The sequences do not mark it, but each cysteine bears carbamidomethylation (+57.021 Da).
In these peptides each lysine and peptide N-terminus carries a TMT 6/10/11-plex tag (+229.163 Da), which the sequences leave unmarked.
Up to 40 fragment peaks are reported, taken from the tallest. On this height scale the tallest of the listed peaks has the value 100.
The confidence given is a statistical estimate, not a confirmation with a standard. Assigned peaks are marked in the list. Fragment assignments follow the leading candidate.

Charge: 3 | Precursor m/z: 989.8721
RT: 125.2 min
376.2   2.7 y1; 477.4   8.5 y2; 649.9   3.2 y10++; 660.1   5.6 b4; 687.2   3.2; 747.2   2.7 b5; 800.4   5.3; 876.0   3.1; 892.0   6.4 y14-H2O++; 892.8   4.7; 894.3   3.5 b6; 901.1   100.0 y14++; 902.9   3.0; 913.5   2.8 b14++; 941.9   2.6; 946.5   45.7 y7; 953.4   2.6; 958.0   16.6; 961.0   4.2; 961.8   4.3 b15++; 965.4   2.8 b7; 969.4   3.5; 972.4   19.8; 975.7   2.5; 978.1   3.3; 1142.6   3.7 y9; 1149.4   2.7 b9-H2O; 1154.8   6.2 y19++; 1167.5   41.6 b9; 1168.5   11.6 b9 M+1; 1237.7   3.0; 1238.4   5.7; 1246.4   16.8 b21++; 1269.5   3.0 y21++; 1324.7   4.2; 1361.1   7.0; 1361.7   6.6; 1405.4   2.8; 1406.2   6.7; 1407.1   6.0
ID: EATESFASDP[Oxidation]ILYRPVAVALDTK (70%)
Observed mass: 2966.594 Da

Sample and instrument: Organism: Mus musculus. Sample details: strain: C57BL/6J background; material: hippocampus; time: postnatal day 20; extract: total proteome (phospho-enrichment flow-through), high-pH reversed-phase fraction; tmt mix: 5 control and 5 Ndr1/2 double knockout hippocampi; fraction: high-pH fraction 4. The protease used was trypsin. The spectra come from Orbitrap Eclipse, and fragmentation was by CID. Fragment tolerance: 0.5 m/z.